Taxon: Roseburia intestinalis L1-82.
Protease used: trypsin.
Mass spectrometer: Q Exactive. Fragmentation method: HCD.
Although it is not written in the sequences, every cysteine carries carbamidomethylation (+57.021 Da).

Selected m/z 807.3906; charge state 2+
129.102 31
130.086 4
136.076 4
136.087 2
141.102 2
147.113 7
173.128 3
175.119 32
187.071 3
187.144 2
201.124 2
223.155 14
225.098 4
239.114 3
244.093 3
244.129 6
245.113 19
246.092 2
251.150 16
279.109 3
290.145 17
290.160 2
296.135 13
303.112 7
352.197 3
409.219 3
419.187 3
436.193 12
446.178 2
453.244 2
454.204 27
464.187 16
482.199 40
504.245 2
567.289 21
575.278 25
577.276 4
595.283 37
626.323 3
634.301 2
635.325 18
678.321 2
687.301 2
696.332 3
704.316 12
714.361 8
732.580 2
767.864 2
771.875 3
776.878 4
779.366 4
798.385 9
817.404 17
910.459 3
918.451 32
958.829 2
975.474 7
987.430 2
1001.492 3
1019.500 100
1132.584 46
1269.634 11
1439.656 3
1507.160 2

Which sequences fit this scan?
ADGTHITTLEGVEDR
Probability: 0.99

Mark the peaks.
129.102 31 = unassigned
130.086 4 = unassigned
136.076 4 = unassigned
136.087 2 = unassigned
141.102 2 = unassigned
147.113 7 = unassigned
173.128 3 = unassigned
175.119 32 = y1
187.071 3 = b2
187.144 2 = unassigned
201.124 2 = unassigned
223.155 14 = int(HI-CO)
225.098 4 = unassigned
239.114 3 = int(TH)
244.093 3 = b3
244.129 6 = unassigned
245.113 19 = unassigned
246.092 2 = unassigned
251.150 16 = int(HI)
279.109 3 = unassigned
290.145 17 = y2
290.160 2 = unassigned
296.135 13 = int(GTH)
303.112 7 = unassigned
352.197 3 = int(THI)
409.219 3 = int(GTHI)
419.187 3 = y3
436.193 12 = unassigned
446.178 2 = unassigned
453.244 2 = int(THIT)
454.204 27 = a5
464.187 16 = b5-H2O
482.199 40 = b5
504.245 2 = unassigned
567.289 21 = a6
575.278 25 = y5
577.276 4 = b6-H2O
595.283 37 = b6
626.323 3 = y11-H2O++
634.301 2 = unassigned
635.325 18 = y11++
678.321 2 = b7-H2O
687.301 2 = unassigned
696.332 3 = b7
704.316 12 = y6
714.361 8 = y13++
732.580 2 = unassigned
767.864 2 = unassigned
771.875 3 = y14++
776.878 4 = unassigned
779.366 4 = b8-H2O
798.385 9 = parent-H2O++
817.404 17 = y7
910.459 3 = b9
918.451 32 = y8
958.829 2 = unassigned
975.474 7 = unassigned
987.430 2 = unassigned
1001.492 3 = y9-H2O
1019.500 100 = y9
1132.584 46 = y10
1269.634 11 = y11
1439.656 3 = b14
1507.160 2 = unassigned

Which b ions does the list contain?
b2, b3, b5, b6, b7, b9 and b14.

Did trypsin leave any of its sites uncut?
No missed cleavages.

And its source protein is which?
2Fe-2S iron-sulfur cluster-binding domain protein (cutS, C7GE77), residues 65 to 79.

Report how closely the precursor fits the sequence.
The computed m/z is 807.3919; the error is therefore -1.6 ppm.